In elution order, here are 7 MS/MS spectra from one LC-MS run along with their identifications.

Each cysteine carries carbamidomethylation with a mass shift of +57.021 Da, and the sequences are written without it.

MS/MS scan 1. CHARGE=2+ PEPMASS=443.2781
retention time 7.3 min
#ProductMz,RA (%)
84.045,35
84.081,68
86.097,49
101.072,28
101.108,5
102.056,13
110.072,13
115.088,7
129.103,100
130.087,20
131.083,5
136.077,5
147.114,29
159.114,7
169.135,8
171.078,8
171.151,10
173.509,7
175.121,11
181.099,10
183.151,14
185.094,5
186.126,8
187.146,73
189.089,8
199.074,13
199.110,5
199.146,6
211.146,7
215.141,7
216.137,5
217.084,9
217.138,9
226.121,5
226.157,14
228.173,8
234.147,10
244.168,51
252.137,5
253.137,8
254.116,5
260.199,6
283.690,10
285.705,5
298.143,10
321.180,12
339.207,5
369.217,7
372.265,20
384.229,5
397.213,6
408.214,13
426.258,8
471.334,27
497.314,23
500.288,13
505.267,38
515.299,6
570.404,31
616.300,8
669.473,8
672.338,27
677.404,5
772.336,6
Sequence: ESVVVKPK
Est. probability: 99%
Fragment annotation: 147.114 y1; 244.168 y2; 372.265 y3; 471.334 y4; 570.404 y5; 285.705 y5++; 669.473 y6; 217.084 b2; 129.103 y1-H2O; 130.087 y1-NH3; 226.157 y2-H2O; 199.074 b2-H2O; 298.143 b3-H2O; 397.213 b4-H2O; 102.056 a1; 189.089 a2; 84.045 imm(E-H2O); 84.081 imm(K-NH3); 101.108 imm(K)

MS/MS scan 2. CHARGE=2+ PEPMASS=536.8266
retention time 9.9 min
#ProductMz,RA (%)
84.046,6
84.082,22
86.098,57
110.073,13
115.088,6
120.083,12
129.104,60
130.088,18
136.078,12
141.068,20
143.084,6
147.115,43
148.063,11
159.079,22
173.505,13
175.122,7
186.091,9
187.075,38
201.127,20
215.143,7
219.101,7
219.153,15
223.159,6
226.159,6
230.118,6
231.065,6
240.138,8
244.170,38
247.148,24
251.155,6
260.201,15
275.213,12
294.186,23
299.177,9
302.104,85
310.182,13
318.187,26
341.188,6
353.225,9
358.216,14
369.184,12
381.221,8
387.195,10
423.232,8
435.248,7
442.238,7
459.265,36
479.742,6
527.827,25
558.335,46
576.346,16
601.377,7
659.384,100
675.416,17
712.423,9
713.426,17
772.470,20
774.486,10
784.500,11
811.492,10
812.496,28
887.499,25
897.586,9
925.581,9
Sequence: QGLVVSVDKK
Est. probability: 99%
Fragment annotation: 147.115 y1; 275.213 y2; 576.346 y5; 675.416 y6; 774.486 y7; 186.091 b2; 299.177 b3; 129.104 y1-H2O; 130.088 y1-NH3; 558.335 y5-H2O; 381.221 b4-NH3; 527.827 parent-H2O++; 84.046 imm(Q-NH3); 84.082 imm(K-NH3); 86.098 imm(L/I)

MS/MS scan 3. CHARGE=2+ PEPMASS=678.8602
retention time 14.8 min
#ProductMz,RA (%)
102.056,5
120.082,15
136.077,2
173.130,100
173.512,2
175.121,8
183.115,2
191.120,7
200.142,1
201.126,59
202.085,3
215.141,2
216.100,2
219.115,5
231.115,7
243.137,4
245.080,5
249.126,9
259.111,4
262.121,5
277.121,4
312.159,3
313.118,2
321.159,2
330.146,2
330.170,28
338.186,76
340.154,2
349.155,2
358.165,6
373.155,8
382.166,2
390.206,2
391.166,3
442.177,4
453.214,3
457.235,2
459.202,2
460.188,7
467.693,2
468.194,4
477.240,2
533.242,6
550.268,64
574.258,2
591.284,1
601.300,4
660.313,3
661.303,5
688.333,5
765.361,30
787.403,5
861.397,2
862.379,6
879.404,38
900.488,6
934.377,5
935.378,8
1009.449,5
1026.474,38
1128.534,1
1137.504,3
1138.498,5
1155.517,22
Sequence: EDLVIVSPNNEK
Est. probability: 90%
Fragment annotation: 390.206 y3; 601.300 y5; 688.333 y6; 787.403 y7; 900.488 y8; 245.080 b2; 358.165 b3; 457.235 b4; 340.154 b3-H2O; 102.056 a1; 330.170 a3

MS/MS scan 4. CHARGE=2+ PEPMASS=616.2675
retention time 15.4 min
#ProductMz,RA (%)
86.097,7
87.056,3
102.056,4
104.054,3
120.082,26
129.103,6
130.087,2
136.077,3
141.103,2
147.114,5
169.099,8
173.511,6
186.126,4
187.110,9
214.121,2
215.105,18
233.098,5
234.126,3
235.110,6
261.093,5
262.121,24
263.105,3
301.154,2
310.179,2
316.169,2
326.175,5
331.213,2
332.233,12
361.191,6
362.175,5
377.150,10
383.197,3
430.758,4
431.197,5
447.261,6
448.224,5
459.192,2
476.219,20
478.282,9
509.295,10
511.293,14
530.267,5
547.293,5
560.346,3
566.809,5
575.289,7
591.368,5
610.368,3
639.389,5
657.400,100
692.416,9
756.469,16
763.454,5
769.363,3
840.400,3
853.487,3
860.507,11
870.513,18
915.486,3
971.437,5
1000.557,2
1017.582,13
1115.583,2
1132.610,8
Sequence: MEMACDALYK
Est. probability: 90%
Fragment annotation: 147.114 y1; 310.179 y2; 769.363 y6; 840.400 y7; 971.437 y8; 261.093 b2; 129.103 y1-H2O; 130.087 y1-NH3; 233.098 a2; 86.097 imm(L/I); 102.056 imm(E); 104.054 imm(M); 136.077 imm(Y)

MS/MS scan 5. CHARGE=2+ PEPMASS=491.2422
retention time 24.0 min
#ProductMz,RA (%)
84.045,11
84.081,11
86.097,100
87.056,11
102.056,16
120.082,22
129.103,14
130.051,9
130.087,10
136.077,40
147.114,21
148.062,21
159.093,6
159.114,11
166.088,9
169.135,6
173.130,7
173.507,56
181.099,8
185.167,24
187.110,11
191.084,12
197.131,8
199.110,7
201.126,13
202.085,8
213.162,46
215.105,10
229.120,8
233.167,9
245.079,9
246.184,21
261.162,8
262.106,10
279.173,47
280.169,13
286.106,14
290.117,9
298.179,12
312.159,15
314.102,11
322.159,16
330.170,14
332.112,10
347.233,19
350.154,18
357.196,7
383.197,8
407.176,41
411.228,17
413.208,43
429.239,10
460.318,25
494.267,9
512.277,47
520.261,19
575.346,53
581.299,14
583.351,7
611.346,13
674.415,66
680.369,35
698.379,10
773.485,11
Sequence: YWGILSNE
Est. probability: 99%
Fragment annotation: 148.062 y1; 262.106 y2; 350.154 b2; 407.176 b3; 520.261 b4; 130.051 y1-H2O; 245.079 y2-NH3; 332.112 y3-NH3; 322.159 a2; 357.196 internal-WGI; 84.045 imm(E-H2O); 86.097 imm(L/I); 87.056 imm(N); 102.056 imm(E); 136.077 imm(Y); 159.093 imm(W)

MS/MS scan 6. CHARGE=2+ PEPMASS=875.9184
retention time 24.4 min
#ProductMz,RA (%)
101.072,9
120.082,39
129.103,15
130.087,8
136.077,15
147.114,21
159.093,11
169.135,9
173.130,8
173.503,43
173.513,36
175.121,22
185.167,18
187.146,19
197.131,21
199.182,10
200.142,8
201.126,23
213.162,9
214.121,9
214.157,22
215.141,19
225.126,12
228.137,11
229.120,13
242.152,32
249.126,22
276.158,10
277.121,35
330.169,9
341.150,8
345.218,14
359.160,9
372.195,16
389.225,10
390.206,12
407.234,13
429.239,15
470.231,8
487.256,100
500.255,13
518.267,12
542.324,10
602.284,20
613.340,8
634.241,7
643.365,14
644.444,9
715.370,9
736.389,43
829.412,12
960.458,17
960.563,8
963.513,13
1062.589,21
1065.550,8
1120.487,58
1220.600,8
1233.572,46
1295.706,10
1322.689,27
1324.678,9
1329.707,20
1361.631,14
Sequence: EFLQLCMNIDPNEK
Est. probability: 99%
Fragment annotation: 147.114 y1; 276.158 y2; 487.256 y4; 602.284 y5; 715.370 y6; 829.412 y7; 960.458 y8; 1120.487 y9; 1233.572 y10; 277.121 b2; 390.206 b3; 518.267 b4; 1361.631 b11; 129.103 y1-H2O; 130.087 y1-NH3; 470.231 y4-NH3; 372.195 b3-H2O; 500.255 b4-H2O; 613.340 b5-H2O; 249.126 a2; 200.142 internal-NI-CO; 201.126 internal-ID-CO; 214.157 internal-LQ-CO; 228.137 internal-NI; 229.120 internal-ID; 242.152 internal-LQ; 341.150 internal-PNE; 389.225 internal-FLQ; 101.072 imm(Q); 120.082 imm(F)

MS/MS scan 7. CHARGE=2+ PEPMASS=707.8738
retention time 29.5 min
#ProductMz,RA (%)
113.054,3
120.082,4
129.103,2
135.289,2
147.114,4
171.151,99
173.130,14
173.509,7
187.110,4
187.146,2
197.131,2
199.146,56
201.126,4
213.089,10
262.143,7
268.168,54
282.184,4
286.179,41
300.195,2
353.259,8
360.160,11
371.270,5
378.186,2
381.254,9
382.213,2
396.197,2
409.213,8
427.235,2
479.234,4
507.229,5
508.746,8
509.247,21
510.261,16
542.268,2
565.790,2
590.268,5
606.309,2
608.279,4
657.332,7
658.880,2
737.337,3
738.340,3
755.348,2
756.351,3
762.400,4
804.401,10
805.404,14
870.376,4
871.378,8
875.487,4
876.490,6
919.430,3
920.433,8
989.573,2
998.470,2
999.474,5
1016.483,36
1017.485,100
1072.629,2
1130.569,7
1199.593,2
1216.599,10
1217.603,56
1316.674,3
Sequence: VVSLPDFFTFDK
Est. probability: 99%
Fragment annotation: 147.114 y1; 262.143 y2; 409.213 y3; 510.261 y4; 657.332 y5; 804.401 y6; 919.430 y7; 1016.483 y8; 508.746 y8++; 1216.599 y10; 199.146 b2; 286.179 b3; 129.103 y1-H2O; 998.470 y8-H2O; 268.168 b3-H2O; 381.254 b4-H2O; 171.151 a2; 173.130 internal-SL-CO; 187.110 internal-VS; 201.126 internal-SL; 213.089 internal-PD; 282.184 internal-VSL-H2O; 300.195 internal-VSL; 360.160 internal-PDF; 378.186 internal-FFT-H2O; 396.197 internal-FFT; 507.229 internal-PDFF; 608.279 internal-PDFFT; 755.348 internal-PDFFTF; 120.082 imm(F)

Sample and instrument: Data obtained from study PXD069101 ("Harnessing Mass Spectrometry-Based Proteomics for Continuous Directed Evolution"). Sampled organism(s): Saccharomyces cerevisiae. Enzymatic digestion was performed using trypsin. The experiment used HCD for fragmentation.